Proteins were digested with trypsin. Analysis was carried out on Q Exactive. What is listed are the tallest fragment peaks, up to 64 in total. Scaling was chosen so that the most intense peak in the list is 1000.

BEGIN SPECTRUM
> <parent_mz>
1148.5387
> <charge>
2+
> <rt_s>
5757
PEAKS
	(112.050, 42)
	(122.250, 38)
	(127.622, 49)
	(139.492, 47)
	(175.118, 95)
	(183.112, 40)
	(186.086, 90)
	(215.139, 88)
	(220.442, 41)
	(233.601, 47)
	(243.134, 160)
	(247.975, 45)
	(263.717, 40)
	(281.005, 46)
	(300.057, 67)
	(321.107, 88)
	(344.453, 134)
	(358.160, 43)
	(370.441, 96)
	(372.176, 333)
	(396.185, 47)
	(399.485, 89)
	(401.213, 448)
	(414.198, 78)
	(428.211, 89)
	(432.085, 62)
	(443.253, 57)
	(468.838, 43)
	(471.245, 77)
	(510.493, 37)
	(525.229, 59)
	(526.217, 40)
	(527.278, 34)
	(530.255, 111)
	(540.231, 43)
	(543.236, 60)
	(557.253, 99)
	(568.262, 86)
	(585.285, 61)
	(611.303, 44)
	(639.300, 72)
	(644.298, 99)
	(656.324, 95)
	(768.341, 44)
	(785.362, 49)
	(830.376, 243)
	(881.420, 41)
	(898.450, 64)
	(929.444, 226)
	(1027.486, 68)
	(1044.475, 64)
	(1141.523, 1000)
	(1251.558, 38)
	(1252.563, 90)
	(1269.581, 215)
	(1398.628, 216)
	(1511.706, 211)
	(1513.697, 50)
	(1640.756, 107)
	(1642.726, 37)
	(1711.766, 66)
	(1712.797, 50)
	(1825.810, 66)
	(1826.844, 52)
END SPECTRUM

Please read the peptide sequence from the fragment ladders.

From precursor m/z 1148.5387 and charge 2+, the neutral mass comes to 2295.063 Da.

The y series is read from the C-terminus and starts from water plus a proton (19.018):
y1 175.118: +156.100 = R
y3 401.213: +226.095 = a gap that fits E + P (order open)
y4 530.255: +129.042 = E
y5 644.298: +114.043 = N
y6 830.376: +186.078 = W
y7 929.444: +99.068 = V
y8 1044.475: +115.031 = D
y9 1141.523: +97.048 = P
y10 1269.581: +128.058 = Q
y11 1398.628: +129.047 = E
y12 1511.706: +113.078 = L/I
y13 1640.756: +129.050 = E
Remainder from the last y ion to MH+: 655.31 = an open gap

b ladder, starting at 1.007 for a proton, read from the N-terminus:
b2 243.134: +242.127 = a gap that fits E + L/I, or K + N (order open)
b3 372.176: +129.042 = E
b4 471.245: +99.069 = V
b5 585.285: +114.040 = N
b6 656.324: +71.039 = A
b7 785.362: +129.038 = E
b8 898.450: +113.088 = L/I
b9 1027.486: +129.036 = E

What the steps support is {242.127}EVNAELEQPDVWNE{226.095}R; they leave the rest open. Leu and Ile weigh the same, so both are written L.

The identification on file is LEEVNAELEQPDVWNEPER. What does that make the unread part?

LE weighs 242.127, for the gap of 242.127.
PE weighs 226.095, for the gap of 226.095.
Whole peptide: calculated 2295.066 Da, measured 2295.063.

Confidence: 0.99
Fragment annotation:
y9	1141.523
y3	401.213
b3	372.176
y6	830.376
y7	929.444
y11	1398.628
y10	1269.581
y12	1511.706
b2	243.134
y4	530.255
y13	1640.756
y5	644.298
b6	656.324
y1	175.118
y10-NH3	1252.563
internal NA	186.086
internal NAEL	428.211
a2	215.139
b5-NH3	568.262
internal EVNA	414.198
b4	471.245
b6-NH3	639.300
b9	1027.486
y14	1711.766
y15	1825.810
y8	1044.475
b8	898.450
b5	585.285
b7	785.362
b7-NH3	768.341
internal EEV	358.160
b8-NH3	881.420
y10-H2O	1251.558